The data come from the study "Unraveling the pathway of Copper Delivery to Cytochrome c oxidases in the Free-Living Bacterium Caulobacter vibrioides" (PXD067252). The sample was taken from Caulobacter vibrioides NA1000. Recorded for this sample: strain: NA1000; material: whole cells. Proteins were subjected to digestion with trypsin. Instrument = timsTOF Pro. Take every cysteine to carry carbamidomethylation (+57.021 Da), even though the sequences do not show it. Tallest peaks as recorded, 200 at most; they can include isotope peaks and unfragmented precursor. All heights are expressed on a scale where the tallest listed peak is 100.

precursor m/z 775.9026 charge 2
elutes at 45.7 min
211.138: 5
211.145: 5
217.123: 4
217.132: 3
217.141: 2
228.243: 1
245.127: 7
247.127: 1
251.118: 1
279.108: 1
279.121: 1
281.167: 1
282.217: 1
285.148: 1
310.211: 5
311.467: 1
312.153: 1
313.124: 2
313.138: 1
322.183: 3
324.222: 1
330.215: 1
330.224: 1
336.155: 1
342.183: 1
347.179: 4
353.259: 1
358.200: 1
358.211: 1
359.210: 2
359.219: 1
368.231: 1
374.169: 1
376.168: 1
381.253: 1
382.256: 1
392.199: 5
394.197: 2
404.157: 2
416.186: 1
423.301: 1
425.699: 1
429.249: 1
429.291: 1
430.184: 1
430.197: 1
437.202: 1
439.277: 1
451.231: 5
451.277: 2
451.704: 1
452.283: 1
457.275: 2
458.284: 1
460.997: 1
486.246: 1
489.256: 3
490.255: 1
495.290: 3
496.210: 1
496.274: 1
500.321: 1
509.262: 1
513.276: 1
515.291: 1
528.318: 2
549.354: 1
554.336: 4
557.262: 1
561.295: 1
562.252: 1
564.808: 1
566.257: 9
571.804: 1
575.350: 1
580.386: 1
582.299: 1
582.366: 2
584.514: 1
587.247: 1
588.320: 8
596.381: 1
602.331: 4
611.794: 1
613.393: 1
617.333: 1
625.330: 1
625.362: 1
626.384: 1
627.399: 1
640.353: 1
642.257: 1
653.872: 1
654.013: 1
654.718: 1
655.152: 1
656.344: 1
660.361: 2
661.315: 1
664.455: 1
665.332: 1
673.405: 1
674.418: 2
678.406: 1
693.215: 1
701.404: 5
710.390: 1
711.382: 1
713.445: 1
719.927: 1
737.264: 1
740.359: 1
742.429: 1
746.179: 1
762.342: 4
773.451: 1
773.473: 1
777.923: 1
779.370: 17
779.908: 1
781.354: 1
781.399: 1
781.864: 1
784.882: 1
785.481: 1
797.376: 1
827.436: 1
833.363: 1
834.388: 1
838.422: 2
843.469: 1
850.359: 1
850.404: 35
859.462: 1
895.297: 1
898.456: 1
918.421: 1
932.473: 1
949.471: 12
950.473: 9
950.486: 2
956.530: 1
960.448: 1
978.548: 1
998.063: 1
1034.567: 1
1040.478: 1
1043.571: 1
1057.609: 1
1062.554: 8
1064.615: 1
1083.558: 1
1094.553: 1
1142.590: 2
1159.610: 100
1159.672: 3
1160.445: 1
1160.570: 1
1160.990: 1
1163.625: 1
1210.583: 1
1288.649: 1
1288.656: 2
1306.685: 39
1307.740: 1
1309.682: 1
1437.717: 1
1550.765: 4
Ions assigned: 322.183 (y2) | 451.231 (y3) | 566.257 (y4) | 665.332 (y5) | 779.370 (y6) | 850.404 (y7) | 425.699 (y7(2+)) | 949.471 (y8) | 1062.554 (y9) | 1159.610 (y10) | 1306.685 (y11) | 1437.717 (y12) | 245.127 (b2) | 392.199 (b3) | 489.256 (b4) | 602.331 (b5) | 701.404 (b6) | 762.342 (y6-NH3) | 833.363 (y7-NH3) | 1142.590 (y10-NH3) | 571.804 (y10-NH3(2+)) | 1288.656 (y11-H2O) | 1083.558 (b10-NH3) | 217.132 (a2) | 673.405 (a6) | 211.145 (int(PL)) | 310.211 (int(PLV)) | 358.211 (int(FPL)) | 376.168 (int(MFP)) | 495.290 (int(PLVAN)) | 490.255 (b4 M+1) | 950.473 (y8 M+1)
Call: IMFPLVANVDEFR, 99%
Mods: none
Formula: C72H111N17O19S
Share of listed intensity explained: 66%
Bonds covered: 11 of 12
Protein match: phosphoenolpyruvate--protein phosphotransferase (ptsP, A0A0H3C823)
Taxon: Caulobacter vibrioides
Measured neutral mass: 1549.791 Da
Residues whose order the peaks leave open: F12-R13